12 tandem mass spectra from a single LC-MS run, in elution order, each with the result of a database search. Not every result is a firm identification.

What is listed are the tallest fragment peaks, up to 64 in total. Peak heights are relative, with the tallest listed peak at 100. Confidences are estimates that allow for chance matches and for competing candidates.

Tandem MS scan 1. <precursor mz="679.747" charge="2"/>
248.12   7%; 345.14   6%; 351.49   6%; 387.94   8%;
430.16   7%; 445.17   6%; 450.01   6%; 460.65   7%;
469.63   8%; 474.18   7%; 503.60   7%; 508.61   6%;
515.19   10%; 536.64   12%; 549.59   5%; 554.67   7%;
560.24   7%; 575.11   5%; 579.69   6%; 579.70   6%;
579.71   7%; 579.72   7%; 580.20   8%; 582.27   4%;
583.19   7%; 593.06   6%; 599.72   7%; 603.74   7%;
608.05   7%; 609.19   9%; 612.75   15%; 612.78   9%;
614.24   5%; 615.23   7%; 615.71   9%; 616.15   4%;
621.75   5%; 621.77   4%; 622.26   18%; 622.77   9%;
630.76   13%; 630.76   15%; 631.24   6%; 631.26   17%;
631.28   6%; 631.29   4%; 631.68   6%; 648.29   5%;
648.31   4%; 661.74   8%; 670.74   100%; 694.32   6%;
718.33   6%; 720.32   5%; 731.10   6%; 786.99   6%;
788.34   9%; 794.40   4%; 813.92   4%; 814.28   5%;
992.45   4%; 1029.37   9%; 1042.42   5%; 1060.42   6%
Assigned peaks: {"670.74": "precursor-H2O(2+)", "631.26": "precursor-H3PO4(2+)+i", "630.76": "precursor-H3PO4(2+)", "515.19": "y8(2+)", "1029.37": "y8", "580.20": "y9(2+)+i", "474.18": "b5", "615.23": "y10(2+)", "345.14": "internal-AEGS", "579.70": "y9(2+)", "1060.42": "y9-H3PO4", "718.33": "y5", "614.24": "b7-H3PO4"}
Hits:
1) EAEGSS[Phospho]AEY[Phospho]KK 0.65
2) EAEGS[Phospho]SAEY[Phospho]KK 0.20
The doubt is over which residue is modified.
Measured neutral mass: 1357.479 Da

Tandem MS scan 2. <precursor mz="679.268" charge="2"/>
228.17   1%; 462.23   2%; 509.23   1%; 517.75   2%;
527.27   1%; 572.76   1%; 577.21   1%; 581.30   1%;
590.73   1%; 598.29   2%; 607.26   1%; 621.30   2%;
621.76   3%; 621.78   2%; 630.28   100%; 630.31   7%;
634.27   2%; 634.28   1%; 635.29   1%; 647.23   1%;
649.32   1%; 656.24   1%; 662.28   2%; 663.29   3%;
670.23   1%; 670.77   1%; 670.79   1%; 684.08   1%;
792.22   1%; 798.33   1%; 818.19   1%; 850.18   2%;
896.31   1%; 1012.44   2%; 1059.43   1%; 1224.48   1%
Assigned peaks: {"630.28": "precursor-H3PO4(2+)", "462.23": "y4", "577.21": "b5-H2O", "798.33": "b8-H3PO4", "896.31": "b8"}
Hits:
1) GS[Phospho]RVDGEDEEGK 0.60
Measured neutral mass: 1356.521 Da

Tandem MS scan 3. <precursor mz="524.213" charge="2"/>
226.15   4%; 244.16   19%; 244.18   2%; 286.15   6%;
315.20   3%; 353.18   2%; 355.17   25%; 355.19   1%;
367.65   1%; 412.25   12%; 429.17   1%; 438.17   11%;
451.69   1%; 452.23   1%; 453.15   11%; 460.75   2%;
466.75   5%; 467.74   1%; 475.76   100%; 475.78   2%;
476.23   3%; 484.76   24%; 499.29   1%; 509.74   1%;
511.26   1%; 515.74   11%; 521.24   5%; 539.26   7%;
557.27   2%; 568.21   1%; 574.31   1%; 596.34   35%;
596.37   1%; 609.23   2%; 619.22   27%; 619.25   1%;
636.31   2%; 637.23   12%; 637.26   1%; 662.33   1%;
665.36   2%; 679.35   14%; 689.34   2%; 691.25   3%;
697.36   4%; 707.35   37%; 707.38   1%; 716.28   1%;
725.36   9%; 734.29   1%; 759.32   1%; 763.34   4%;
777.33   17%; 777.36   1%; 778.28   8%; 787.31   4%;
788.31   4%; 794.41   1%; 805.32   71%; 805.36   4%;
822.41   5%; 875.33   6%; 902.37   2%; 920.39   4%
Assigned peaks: {"438.17": "y7(2+)", "778.28": "y6", "875.33": "y7", "691.25": "y5", "429.17": "y7-H2O(2+)"}
Hits:
1) TAPSGSEY[Phospho]R 0.80
2) TAPSGS[Phospho]EYR 0.05
The doubt is over which residue is modified.
Measured neutral mass: 1046.411 Da

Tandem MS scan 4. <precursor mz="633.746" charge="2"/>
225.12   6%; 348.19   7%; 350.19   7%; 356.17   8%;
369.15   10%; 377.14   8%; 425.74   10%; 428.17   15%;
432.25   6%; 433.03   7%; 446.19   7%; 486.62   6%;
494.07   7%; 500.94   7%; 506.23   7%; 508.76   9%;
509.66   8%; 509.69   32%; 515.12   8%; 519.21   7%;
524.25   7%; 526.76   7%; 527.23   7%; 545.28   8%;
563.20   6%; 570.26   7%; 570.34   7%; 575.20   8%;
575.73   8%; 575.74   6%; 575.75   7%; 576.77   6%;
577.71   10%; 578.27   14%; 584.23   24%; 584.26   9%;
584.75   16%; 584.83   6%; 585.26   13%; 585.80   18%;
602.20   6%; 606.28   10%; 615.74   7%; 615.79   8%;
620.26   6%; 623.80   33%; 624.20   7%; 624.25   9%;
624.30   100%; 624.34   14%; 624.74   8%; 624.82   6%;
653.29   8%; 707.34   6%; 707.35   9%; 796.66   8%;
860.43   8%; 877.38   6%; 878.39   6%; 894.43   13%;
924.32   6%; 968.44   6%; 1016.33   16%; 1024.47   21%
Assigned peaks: {"584.75": "precursor-H3PO4(2+)", "1016.33": "y8", "624.74": "precursor-H2O(2+)", "570.26": "b5-H3PO4", "563.20": "b4-H2O", "432.25": "y4"}
Hits:
1) LHS[Phospho]YSS[Phospho]PSTK 0.20
2) LHSYS[Phospho]S[Phospho]PSTK 0.20
3) LHS[Phospho]Y[Phospho]SSPSTK 0.15
4) LHSY[Phospho]SS[Phospho]PSTK 0.15
The doubt is over which residue is modified.
Measured neutral mass: 1265.477 Da

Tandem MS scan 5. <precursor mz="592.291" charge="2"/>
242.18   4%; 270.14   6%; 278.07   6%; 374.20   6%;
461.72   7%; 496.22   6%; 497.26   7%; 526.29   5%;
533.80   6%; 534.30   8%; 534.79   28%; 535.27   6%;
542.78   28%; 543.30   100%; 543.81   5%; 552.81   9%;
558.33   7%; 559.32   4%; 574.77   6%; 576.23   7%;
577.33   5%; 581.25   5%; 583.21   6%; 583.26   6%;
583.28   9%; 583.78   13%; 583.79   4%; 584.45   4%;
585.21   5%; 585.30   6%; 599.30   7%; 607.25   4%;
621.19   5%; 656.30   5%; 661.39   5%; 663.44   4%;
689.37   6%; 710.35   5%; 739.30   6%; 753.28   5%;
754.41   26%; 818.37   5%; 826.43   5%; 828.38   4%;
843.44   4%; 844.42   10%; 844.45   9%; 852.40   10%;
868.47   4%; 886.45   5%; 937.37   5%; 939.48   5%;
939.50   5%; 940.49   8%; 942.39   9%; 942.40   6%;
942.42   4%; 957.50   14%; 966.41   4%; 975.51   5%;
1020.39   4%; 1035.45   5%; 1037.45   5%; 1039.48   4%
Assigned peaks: {"543.30": "precursor-H3PO4(2+)", "754.41": "b7-H3PO4", "957.50": "y9-H3PO4", "583.78": "precursor-NH3(2+)", "852.40": "b7", "844.42": "y8-H3PO4", "942.39": "y8", "583.28": "precursor-H2O(2+)", "739.30": "b6", "496.22": "b4", "1037.45": "b9", "939.50": "b9-H3PO4", "607.25": "b5-H2O", "966.41": "b8", "559.32": "y5"}
Hits:
1) KLS[Phospho]SENLNAK 0.60
2) KLSS[Phospho]ENLNAK 0.35
The doubt is over which residue is modified.
Measured neutral mass: 1182.567 Da

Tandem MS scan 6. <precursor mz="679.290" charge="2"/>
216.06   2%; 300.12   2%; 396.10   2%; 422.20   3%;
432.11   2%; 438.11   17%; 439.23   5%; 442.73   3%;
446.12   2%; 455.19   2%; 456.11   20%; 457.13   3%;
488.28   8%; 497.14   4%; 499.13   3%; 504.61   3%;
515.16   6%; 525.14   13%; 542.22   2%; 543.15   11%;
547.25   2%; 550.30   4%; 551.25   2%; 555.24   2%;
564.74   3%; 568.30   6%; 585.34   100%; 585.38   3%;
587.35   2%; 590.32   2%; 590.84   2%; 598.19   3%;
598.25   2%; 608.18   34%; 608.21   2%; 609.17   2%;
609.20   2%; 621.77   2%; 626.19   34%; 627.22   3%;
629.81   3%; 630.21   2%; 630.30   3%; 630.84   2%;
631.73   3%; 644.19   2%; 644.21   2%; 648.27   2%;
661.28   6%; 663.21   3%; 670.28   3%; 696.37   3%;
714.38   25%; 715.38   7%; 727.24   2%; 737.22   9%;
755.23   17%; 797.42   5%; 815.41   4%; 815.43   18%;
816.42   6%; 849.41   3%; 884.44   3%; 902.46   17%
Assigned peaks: {"585.34": "y5", "626.19": "b5-H2O", "714.38": "y6", "456.11": "b3", "815.43": "y7", "438.11": "b3-H2O", "755.23": "b6-H2O", "902.46": "y8", "525.14": "b4-H2O", "543.15": "b4", "488.28": "y4", "568.30": "y5-NH3", "515.16": "a4", "797.42": "y7-H2O", "439.23": "internal-PNNL", "670.28": "precursor-H2O(2+)", "884.44": "y8-H2O", "630.30": "precursor-H3PO4(2+)", "696.37": "y6-H2O", "442.73": "y8-H2O(2+)", "564.74": "y9-NH3(2+)", "644.19": "b5", "455.19": "internal-EPNN"}
Hits:
1) [Gln->pyro-Glu]-QTY[Phospho]STEPNNLK 0.99
Matched intensity: 68%
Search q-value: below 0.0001
Measured neutral mass: 1356.565 Da
Order taken from the database: Q1-Y3, N8-K11

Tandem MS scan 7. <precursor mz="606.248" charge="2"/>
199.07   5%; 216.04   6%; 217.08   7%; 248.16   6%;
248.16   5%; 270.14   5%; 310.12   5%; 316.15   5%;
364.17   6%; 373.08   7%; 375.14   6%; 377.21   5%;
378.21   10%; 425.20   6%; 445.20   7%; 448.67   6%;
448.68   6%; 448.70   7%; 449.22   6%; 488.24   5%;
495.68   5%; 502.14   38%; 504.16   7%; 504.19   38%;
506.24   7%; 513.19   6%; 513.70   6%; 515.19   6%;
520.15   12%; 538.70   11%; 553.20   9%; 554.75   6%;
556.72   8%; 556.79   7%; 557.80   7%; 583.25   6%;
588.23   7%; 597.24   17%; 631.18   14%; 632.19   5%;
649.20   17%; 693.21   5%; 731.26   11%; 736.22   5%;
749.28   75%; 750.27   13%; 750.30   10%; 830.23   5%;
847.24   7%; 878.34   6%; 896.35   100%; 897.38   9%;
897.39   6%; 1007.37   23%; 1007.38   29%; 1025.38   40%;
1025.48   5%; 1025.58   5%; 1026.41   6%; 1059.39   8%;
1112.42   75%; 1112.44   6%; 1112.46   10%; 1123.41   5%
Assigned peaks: {"896.35": "y6", "1112.42": "y8", "749.28": "y5", "1025.38": "y7", "504.19": "y7-H2O(2+)", "502.14": "internal-EFY[Phospho]-H2O", "1007.38": "y7-H2O", "649.20": "internal-EFY[Phospho]E", "597.24": "precursor-H2O(2+)", "520.15": "internal-EFY[Phospho]", "731.26": "y5-H2O", "556.72": "y8(2+)", "445.20": "b4-H2O", "506.24": "y4", "878.34": "y6-H2O", "513.70": "y7(2+)+i", "375.14": "y5(2+)", "448.68": "y6(2+)", "513.19": "y7(2+)", "377.21": "y3", "248.16": "y2", "488.24": "y4-H2O", "316.15": "b3"}
Hits:
1) VSEFY[Phospho]EETK 0.99
Matched intensity: 63%
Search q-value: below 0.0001
Measured neutral mass: 1210.481 Da
Order taken from the database: T8-K9

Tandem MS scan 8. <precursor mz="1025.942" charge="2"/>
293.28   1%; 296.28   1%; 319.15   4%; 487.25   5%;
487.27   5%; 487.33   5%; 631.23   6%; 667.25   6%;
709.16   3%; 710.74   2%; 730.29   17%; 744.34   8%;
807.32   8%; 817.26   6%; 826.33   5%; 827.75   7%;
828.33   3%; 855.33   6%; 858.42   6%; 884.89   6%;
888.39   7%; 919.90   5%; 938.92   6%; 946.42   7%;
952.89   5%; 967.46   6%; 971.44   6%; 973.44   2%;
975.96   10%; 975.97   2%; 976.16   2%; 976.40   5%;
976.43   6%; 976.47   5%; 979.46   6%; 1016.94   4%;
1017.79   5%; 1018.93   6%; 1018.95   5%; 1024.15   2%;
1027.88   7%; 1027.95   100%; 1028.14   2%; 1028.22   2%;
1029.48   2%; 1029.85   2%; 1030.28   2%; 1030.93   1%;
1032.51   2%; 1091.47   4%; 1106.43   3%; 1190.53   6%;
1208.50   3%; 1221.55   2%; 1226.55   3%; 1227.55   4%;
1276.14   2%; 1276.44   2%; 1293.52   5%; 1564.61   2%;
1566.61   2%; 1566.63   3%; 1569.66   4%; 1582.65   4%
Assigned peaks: {"730.29": "y5", "807.32": "b10-H2O", "971.44": "y7", "667.25": "b8", "487.27": "y4", "1227.55": "y10+i", "1016.94": "precursor-H2O(2+)", "1208.50": "b14", "1226.55": "y10", "973.44": "y19-H2O(2+)", "1564.61": "b16"}
Hits:
1) SGSSSSSSGTPASQLY[Phospho]PQSR 0.90
Matched intensity: 16%
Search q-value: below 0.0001
Measured neutral mass: 2049.869 Da
Order taken from the database: S1-S8, G9-T10, P11-S13, P17-R20

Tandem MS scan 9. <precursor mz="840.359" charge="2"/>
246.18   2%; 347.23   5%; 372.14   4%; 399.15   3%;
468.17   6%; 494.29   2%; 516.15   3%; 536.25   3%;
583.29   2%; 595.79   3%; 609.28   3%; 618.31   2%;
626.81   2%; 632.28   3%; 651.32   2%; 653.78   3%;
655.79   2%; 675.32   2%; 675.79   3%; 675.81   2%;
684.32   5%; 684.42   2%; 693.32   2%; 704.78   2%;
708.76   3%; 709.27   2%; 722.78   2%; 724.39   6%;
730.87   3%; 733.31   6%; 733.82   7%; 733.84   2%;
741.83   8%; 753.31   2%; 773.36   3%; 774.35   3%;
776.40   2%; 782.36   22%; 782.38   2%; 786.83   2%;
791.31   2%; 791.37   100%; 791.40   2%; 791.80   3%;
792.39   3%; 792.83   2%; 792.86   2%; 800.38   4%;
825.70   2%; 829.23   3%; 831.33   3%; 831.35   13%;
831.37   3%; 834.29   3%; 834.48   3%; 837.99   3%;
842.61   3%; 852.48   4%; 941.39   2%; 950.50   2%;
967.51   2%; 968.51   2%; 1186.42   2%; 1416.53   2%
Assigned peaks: {"791.37": "precursor-H3PO4(2+)", "831.35": "precursor-H2O(2+)", "741.83": "y13-H3PO4(2+)", "733.31": "y12(2+)", "724.39": "y6", "684.32": "y12-H3PO4(2+)", "347.23": "y3", "852.48": "y7", "708.76": "b12-H2O(2+)", "399.15": "b4-H2O", "675.79": "y11(2+)", "632.28": "y10(2+)", "834.48": "y7-H2O", "246.18": "y2", "968.51": "y8+i", "1416.53": "b12-H2O", "967.51": "y8", "1186.42": "b10", "583.29": "y10-H3PO4(2+)", "494.29": "y4", "626.81": "y11-H3PO4(2+)"}
Hits:
1) VDDSS[Phospho]EDKTEFTVK 0.95
2) VDDS[Phospho]SEDKTEFTVK 0.05
The doubt is over which residue is modified.
Matched intensity: 57%
Measured neutral mass: 1678.703 Da
Order taken from the database: V1-D2, S5-E6, T9-E10, V13-K14

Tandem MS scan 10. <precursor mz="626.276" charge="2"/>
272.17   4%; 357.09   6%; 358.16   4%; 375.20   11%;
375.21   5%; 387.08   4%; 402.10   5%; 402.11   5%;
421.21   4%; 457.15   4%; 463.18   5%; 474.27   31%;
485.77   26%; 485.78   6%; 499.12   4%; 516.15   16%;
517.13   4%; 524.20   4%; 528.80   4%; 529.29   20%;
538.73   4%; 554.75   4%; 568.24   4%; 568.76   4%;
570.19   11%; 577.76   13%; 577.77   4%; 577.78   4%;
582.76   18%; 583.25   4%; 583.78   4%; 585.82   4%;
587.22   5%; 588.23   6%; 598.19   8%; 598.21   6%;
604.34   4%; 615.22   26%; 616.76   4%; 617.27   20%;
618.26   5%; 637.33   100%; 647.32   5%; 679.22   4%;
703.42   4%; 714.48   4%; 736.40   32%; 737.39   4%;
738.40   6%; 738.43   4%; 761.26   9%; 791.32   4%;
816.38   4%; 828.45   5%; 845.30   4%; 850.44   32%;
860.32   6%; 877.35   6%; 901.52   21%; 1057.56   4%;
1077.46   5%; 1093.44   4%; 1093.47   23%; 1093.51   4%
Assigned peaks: {"637.33": "y5", "850.44": "y7", "736.40": "y6", "474.27": "y4", "615.22": "b5", "1093.47": "y8", "617.27": "precursor-H2O(2+)", "582.76": "y9(2+)", "516.15": "b4", "375.20": "y3", "761.26": "b6-NH3", "598.19": "b5-NH3", "860.32": "b7-NH3", "877.35": "b7", "402.11": "b3", "587.22": "a5", "538.73": "y8-NH3(2+)", "457.15": "internal-Y[Phospho]NV", "499.12": "b4-NH3"}
Hits:
1) SAY[Phospho]NVYVAER 0.99
Matched intensity: 57%
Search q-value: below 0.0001
Measured neutral mass: 1250.537 Da
Order taken from the database: A8-R10

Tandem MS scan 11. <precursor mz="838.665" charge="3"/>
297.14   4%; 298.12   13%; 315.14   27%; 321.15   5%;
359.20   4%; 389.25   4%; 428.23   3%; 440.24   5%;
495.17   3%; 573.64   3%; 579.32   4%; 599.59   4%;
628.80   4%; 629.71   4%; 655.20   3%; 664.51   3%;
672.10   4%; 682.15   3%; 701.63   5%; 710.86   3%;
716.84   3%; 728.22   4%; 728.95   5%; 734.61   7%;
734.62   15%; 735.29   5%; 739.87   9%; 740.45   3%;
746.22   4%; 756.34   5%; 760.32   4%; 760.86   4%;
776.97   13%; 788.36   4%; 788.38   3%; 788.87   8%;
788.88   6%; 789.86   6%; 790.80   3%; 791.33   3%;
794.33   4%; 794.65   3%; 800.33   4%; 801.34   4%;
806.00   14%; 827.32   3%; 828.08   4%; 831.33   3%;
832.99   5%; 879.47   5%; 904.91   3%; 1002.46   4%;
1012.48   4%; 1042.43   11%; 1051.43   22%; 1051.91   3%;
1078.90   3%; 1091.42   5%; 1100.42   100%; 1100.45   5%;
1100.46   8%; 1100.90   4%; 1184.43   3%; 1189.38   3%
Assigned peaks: {"1100.42": "y18(2+)", "315.14": "b2", "1051.43": "y18-H3PO4(2+)", "806.00": "precursor-H3PO4(3+)", "298.12": "b2-NH3", "832.99": "precursor-NH3(3+)", "1091.42": "y18-H2O(2+)", "1012.48": "y9", "389.25": "y3", "1184.43": "b19(2+)", "1051.91": "y17(2+)"}
Hits:
1) WQPDTEEEY[Phospho]EDSS[Phospho]GNVVNKK 0.45
2) WQPDTEEEY[Phospho]EDS[Phospho]SGNVVNKK 0.40
The doubt is over which residue is modified.
Measured neutral mass: 2512.973 Da

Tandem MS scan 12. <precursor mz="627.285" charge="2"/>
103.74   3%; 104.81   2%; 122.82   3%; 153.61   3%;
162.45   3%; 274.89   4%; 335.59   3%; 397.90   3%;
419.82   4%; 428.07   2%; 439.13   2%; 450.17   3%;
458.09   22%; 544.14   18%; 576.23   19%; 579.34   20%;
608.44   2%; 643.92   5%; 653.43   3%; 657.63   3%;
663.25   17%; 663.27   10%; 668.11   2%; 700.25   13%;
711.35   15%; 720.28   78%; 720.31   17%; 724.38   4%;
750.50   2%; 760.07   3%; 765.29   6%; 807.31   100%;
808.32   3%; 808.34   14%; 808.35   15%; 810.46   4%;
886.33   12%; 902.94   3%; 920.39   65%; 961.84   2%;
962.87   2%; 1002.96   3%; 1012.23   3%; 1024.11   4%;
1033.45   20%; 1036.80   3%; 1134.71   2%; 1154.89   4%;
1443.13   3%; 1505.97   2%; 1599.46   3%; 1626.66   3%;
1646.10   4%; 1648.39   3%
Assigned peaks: {"807.31": "y7", "720.28": "y6", "920.39": "y8", "1033.45": "y9", "576.23": "y4", "663.25": "y5"}
Hits:
1) GYLISGSSY[Phospho]AR 0.98
Matched intensity: 52%
Measured neutral mass: 1252.555 Da
Order taken from the database: G1-Y2, S8-R11

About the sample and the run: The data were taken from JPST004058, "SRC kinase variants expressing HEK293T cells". The material is from Homo sapiens. Sample conditions: strain: HEK293T; material: cell lysate; extract: TiO2 phosphopeptide enrichment. Cleaved with trypsin.